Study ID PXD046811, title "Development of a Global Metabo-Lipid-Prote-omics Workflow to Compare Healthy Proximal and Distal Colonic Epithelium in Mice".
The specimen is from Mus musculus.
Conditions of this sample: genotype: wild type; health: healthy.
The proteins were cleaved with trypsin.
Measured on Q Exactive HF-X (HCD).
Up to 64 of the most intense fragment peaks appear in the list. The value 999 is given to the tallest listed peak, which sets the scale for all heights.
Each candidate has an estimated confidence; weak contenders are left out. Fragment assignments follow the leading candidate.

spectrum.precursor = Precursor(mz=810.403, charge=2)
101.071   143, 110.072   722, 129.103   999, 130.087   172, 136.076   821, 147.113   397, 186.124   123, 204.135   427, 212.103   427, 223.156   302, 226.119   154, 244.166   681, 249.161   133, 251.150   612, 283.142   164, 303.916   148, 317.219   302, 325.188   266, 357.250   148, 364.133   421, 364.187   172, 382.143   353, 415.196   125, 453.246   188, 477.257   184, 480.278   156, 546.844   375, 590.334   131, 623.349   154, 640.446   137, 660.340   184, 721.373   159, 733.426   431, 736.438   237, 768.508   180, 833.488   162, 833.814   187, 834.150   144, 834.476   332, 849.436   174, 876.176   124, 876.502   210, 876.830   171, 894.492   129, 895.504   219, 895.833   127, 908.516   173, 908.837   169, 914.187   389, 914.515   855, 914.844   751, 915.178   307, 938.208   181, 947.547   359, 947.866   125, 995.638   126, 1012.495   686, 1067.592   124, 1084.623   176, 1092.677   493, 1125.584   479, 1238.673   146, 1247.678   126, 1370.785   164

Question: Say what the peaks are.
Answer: y1 +K = 147.113, y3 +GI = 317.219, y4 +C(cam) = 477.257, y5 +L = 590.334, y6 +M = 721.373, y7 +Q = 849.436, y8 +Y = 1012.495, y9 +L = 1125.584, y10 +L = 1238.673, b3 +MSY = 382.143, y1-18 = 129.103, y1-17 = 130.087, b3-18 = 364.133, internal-SYL = 364.187, imm(Q) = 101.071, imm(Y) = 136.076

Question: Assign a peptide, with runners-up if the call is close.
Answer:
1. MSYLLYQMLC(cam)GIK (high, 98%)

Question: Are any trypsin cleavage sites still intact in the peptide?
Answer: No site was missed.